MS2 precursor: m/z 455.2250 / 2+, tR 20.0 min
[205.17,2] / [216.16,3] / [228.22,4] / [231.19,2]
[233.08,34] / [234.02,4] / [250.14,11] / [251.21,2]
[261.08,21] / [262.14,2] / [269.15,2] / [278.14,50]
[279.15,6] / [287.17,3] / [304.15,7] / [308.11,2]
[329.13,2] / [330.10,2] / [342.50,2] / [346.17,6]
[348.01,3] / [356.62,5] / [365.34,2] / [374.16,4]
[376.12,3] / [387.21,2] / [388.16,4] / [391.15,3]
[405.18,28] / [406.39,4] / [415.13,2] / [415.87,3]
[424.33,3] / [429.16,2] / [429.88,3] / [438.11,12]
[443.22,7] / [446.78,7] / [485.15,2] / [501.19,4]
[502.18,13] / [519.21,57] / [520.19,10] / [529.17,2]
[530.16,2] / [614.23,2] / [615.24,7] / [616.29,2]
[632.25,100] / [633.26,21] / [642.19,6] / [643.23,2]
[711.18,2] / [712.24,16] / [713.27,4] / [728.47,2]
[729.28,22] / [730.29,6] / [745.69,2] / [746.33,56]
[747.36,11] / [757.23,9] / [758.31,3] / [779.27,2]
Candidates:
1) YNLNTER	firm
Formula: C38H60N12O14; Calculated monoisotopic mass: 908.4352 Da; Mass error: +0.3 ppm; Share of listed intensity explained: 70%; Bond coverage: 5 of 6; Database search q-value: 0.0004; Taxon: Bacillus subtilis; Stretches of unproven order: E6-R7
Peak labels:
  250.14 a2+
  261.08 b2-NH3+
  278.14 b2+
  287.17 y2-NH3+
  304.15 y2+
  374.16 b3-NH3+
  388.16 y3-NH3+
  391.15 b3+
  405.18 y3+
  501.19 y4-H2O+
  502.18 y4-NH3+
  519.21 y4+
  520.19 y4+ 13C
  614.23 y5-H2O+
  615.24 y5-NH3+
  616.29 y5-NH3+ 13C
  632.25 y5+
  633.26 y5+ 13C
  729.28 y6-NH3+
  730.29 y6-NH3+ 13C
  746.33 y6+
  747.36 y6+ 13C

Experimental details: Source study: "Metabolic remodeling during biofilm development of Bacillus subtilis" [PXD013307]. Sample from Bacillus subtilis subsp. subtilis NCIB 3610 = ATCC 6051 = DSM 10. Recorded for this sample: strain: NCIB 3610; material: pellicle biofilm cells; time: 32 h. The protein sample was treated with trypsin for digestion. Fragmentation technique: HCD. Fragment masses are of low resolution, good to about 0.5 m/z.